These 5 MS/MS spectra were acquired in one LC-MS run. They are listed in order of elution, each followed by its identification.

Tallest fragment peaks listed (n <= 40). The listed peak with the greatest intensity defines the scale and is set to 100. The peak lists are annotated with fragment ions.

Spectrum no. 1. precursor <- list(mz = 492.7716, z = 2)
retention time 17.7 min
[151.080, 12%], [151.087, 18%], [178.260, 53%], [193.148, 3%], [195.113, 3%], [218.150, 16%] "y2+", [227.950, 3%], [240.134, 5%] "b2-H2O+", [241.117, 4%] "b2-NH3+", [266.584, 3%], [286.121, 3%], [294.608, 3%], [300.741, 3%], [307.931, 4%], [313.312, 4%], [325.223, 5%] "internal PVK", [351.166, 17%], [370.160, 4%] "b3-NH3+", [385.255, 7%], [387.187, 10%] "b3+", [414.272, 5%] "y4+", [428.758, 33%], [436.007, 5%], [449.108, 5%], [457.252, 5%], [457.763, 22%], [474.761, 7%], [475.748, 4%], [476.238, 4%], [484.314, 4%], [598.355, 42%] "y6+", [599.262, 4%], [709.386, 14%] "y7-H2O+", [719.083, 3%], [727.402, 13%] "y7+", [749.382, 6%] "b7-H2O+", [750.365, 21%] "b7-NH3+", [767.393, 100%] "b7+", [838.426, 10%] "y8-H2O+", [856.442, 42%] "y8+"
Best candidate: KEEPSPVKA
Conf.: confident, 99%
Calculated monoisotopic mass: 983.5288 Da | Mass error: -0.1 ppm | Matched intensity: 56% | Order not fixed by the main ion series: P4-S5, P6-V7, K8-A9

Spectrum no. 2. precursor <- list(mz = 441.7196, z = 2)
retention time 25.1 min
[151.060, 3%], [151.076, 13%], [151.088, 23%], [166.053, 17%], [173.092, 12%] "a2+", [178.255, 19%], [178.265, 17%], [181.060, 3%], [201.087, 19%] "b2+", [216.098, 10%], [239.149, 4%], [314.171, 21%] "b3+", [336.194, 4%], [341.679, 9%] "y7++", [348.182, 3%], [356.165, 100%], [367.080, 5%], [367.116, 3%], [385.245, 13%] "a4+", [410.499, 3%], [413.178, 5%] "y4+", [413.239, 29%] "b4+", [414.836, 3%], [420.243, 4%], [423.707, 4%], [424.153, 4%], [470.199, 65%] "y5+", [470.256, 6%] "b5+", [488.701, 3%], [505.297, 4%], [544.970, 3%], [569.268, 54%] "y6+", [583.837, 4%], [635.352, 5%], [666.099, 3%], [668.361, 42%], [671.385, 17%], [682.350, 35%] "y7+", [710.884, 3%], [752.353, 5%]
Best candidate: AEIVGGHEA
Conf.: confident, 99%
Calculated monoisotopic mass: 881.4243 Da | Mass error: +0.4 ppm | Matched intensity: 45% | Order not fixed by the main ion series: A1-E2, G6-A9

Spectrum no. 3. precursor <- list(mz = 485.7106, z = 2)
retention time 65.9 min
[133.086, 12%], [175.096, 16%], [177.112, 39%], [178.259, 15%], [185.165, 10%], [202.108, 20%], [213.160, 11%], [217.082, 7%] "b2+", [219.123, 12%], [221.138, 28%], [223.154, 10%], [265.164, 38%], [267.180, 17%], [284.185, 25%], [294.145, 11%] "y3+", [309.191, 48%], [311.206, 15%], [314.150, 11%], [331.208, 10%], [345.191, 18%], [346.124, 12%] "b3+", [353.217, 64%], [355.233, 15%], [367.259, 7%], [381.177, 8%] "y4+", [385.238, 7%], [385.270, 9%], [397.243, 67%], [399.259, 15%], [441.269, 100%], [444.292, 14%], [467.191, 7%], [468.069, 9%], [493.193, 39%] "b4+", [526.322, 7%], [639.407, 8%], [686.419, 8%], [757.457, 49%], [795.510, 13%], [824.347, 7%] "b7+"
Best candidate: SEEFPSFGA
Conf.: probable, 90%
Calculated monoisotopic mass: 969.4080 Da | Mass error: -1.4 ppm | Matched intensity: 10% | Order not fixed by the main ion series: S1-E2, G8-A9

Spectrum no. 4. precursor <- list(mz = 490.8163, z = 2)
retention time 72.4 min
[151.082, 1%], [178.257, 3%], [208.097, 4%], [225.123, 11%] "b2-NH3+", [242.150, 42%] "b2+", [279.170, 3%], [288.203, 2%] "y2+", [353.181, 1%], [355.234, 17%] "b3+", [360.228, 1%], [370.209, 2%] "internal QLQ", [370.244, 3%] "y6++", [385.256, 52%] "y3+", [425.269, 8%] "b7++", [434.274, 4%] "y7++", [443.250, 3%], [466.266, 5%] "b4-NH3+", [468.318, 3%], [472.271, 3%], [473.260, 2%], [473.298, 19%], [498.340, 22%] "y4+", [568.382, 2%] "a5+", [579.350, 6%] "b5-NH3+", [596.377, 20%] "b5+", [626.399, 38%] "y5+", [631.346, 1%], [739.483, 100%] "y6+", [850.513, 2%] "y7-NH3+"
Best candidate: LQLQIPRI
Conf.: probable, 95%
Could also be: LQLQLPRL - unlikely, 5%
These differ only by I and L, which have the same mass.
Calculated monoisotopic mass: 979.6179 Da | Mass error: +0.2 ppm | Matched intensity: 88% | Order not fixed by the main ion series: none

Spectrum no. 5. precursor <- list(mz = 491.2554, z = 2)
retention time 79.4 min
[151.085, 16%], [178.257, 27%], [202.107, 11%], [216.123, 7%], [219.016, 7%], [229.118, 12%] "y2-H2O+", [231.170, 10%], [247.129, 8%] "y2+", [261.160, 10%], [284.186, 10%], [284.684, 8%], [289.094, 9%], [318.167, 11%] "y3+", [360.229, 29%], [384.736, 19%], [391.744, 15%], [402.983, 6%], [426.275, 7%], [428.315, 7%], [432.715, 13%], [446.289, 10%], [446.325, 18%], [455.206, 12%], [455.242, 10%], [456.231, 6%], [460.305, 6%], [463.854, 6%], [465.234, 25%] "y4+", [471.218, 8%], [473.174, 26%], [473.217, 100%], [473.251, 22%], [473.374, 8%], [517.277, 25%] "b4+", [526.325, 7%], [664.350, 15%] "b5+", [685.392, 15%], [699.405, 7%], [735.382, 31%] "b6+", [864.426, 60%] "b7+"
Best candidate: LQFQFAEV
Conf.: confident, 99%
Calculated monoisotopic mass: 980.4967 Da | Mass error: -0.5 ppm | Matched intensity: 29% | Order not fixed by the main ion series: L1-Q4

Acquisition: Species sampled: Homo sapiens. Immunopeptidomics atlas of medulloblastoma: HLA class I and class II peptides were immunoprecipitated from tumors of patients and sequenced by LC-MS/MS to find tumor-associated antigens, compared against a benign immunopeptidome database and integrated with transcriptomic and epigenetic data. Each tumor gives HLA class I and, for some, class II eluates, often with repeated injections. Tissue lysed in CHAPS buffer; HLA-I (W6/32) and HLA-II (Tü39/L243) immunoaffinity purification, TFA elution, ultrafiltration; some ZipTip C18 desalted, others direct injection; label-free DDA on Orbitrap Fusion Lumos. Recorded for this sample: material: brain tumor tissue; clinical group: medulloblastoma; extract: HLA class I immunoprecipitation (W6/32). Sample preparation did not include digestion with a protease. Run on Orbitrap Fusion Lumos, fragmented with CID.